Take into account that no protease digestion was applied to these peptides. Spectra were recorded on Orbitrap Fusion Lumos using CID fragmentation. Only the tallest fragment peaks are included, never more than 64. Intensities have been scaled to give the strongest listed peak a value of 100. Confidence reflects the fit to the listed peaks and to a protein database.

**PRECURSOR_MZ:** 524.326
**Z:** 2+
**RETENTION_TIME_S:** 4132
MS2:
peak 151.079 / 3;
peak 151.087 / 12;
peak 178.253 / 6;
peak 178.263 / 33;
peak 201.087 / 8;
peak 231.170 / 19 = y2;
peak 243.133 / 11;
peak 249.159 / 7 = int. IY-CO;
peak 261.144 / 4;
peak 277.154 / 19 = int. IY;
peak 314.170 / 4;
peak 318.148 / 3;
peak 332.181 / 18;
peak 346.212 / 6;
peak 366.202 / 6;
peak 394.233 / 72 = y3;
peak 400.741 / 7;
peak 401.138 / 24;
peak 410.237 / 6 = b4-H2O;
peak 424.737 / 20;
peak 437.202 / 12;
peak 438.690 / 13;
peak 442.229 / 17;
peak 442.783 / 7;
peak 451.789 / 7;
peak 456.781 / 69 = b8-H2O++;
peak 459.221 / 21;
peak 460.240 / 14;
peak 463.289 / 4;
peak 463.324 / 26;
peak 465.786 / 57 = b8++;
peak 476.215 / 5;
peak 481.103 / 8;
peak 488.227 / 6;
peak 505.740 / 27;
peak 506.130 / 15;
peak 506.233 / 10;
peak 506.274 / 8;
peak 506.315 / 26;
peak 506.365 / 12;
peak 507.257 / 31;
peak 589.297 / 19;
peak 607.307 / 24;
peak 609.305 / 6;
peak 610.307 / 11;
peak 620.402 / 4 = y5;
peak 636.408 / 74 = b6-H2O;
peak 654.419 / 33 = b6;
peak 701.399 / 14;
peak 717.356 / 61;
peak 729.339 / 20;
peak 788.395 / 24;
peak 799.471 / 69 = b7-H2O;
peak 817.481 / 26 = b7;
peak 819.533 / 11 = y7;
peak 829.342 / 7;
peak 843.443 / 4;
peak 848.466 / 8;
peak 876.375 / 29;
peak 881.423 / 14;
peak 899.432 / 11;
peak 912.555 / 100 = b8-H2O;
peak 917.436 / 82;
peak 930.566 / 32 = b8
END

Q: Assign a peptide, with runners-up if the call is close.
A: EVAKIIYIV [0.99]
Likely co-fragmented peptide: EIAQFQAEL (2+, m/z 524.77): b2 243.133, y2 261.144, b3 314.170, y3 332.181, b4 442.229, y4 460.240, b5 589.297, y5 607.307, b6 717.356, b7 788.395, b8 917.436